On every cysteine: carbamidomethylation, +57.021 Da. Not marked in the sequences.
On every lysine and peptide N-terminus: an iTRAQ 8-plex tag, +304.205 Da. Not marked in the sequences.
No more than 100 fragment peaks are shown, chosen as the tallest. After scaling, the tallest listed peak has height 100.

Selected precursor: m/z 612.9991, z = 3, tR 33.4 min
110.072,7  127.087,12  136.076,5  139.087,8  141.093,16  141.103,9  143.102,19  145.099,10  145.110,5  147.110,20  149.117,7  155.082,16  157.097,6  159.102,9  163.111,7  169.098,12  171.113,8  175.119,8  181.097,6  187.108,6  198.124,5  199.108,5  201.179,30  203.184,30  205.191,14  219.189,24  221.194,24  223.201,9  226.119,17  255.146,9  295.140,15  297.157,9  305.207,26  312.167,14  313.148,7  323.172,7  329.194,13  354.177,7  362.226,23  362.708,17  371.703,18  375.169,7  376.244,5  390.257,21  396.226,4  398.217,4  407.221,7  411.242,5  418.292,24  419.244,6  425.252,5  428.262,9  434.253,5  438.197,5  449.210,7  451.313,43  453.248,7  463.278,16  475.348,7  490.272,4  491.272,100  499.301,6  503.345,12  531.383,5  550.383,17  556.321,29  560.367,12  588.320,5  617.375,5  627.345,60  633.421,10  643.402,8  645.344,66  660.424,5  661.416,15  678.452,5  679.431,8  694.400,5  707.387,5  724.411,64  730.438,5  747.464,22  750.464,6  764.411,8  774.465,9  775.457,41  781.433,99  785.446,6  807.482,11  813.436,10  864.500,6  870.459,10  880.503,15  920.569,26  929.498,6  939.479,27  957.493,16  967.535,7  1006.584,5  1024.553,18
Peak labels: y1 = 175.119, y3 = 329.194, y4 = 428.262, y5 = 499.301, y6 = 556.321, y8 = 724.411, y8++ = 362.708, y9 = 781.433, y10 = 880.503, y11 = 967.535, y12 = 1024.553, b2 = 491.272, b4 = 645.344, b6 = 813.436, b7 = 870.459, b8 = 957.493, y2-NH3 = 255.146, y3-NH3 = 312.167, y4-NH3 = 411.242, y8-NH3 = 707.387, y9-NH3 = 764.411, b4-H2O = 627.345, b8-H2O = 939.479, a2 = 463.278, a6 = 785.446, a8 = 929.498, PG-CO internal = 127.087, PA-CO internal = 141.103, PG internal = 155.082, VG internal = 157.097, PA internal = 169.098, AV internal = 171.113, SV internal = 187.108, GPA internal = 226.119, PAGA internal = 297.157, PGPA internal = 323.172, PAGAV internal = 396.226, PAGAVG internal = 453.248
Leading candidate: GEPGPAGSVGPAGAVGPR (99%)
Mods: only the fixed ones
Elemental formula: C72[13C]7H129N24[15N]O25
Mass error: -2.3 ppm
Share of listed intensity explained: 50%
Cleavages seen: 12 of 17
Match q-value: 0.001
Order not fixed by the main ion series: G1-E2, P3-G4, P5-A6, P11-A12, G16-P17

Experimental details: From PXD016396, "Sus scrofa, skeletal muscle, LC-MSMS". The sample originates from Sus scrofa domesticus. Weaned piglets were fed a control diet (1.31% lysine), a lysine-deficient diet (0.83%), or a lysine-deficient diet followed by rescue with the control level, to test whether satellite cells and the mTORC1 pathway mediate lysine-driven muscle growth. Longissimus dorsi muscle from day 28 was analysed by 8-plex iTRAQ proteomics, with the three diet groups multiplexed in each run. Sample conditions: run type: fraction series; strain: Duroc x Landrace x Large White crossbred; material: longissimus dorsi skeletal muscle; multiplexed diets: control (1.31% lysine), lysine deficiency (0.83% lysine), lysine rescue, pooled reference; fraction: 12. The digesting enzyme was trypsin. For these measurements the instrument was Orbitrap Fusion and fragmentation was done by HCD.